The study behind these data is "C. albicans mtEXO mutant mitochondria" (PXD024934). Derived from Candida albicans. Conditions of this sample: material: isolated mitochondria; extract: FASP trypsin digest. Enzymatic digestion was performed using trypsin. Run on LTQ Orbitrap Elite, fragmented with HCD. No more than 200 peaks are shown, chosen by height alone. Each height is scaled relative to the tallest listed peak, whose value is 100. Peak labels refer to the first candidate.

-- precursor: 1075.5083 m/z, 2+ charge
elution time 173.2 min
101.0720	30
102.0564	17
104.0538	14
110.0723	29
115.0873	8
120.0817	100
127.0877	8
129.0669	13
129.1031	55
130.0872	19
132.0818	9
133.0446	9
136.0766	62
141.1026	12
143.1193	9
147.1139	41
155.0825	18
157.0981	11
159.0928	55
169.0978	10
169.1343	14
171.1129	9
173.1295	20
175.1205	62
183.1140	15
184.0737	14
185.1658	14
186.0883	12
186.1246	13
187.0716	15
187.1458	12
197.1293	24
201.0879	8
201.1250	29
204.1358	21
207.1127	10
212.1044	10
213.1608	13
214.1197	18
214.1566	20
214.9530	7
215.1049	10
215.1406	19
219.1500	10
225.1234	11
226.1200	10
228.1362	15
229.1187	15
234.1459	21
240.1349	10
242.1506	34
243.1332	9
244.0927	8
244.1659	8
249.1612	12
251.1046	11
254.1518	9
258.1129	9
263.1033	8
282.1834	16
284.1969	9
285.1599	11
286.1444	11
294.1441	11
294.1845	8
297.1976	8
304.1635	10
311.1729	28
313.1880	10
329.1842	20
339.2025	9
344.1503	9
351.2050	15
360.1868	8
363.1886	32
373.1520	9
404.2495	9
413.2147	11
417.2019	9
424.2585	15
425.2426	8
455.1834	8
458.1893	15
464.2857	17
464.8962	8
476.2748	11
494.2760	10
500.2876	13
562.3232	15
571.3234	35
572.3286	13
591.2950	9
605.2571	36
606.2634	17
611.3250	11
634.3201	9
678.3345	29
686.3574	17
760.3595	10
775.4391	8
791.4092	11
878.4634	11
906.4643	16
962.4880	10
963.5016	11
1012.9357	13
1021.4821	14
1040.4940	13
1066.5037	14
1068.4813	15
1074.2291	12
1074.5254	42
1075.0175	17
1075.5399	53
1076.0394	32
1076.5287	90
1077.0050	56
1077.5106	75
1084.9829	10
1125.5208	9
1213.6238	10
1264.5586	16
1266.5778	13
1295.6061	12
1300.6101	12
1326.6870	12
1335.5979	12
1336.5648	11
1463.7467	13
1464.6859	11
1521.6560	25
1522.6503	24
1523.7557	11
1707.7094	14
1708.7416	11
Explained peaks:
101.0720,a(1)
102.0564,immonium E
129.1031,y(1)-H2O
130.0872,y(1)-NH3
147.1139,y(1)
159.0928,immonium W
214.1566,a(2)
225.1234,b(2)-NH3
242.1506,b(2)
311.1729,b(3)-H2O
329.1842,b(3)
363.1886,y(3)
373.1520,int. WGE
417.2019,int. SDIT
424.2585,b(4)-H2O
425.2426,b(4)-NH3
476.2748,y(4)
500.2876,int. LSLW
591.2950,y(5)
611.3250,b(5)-NH3
678.3345,y(6)
791.4092,y(7)
1021.4821,y(9)
1066.5037,parent-NH3(2+)
1264.5586,y(11)
1335.5979,y(12)
1521.6560,y(14)
1522.6503,y(14) M+1
1707.7094,y(15)
Best match: QLSLWGEANEDDISDITDK via the M+1 peak (fairly confident, 90%)
PTMs: none; Backbone bonds with an ion: 13 of 18; Observed mass: 2149.002 Da (M+1 peak); Order taken from the database: Q1-L2, G6-E7, N9-E10, T17-D18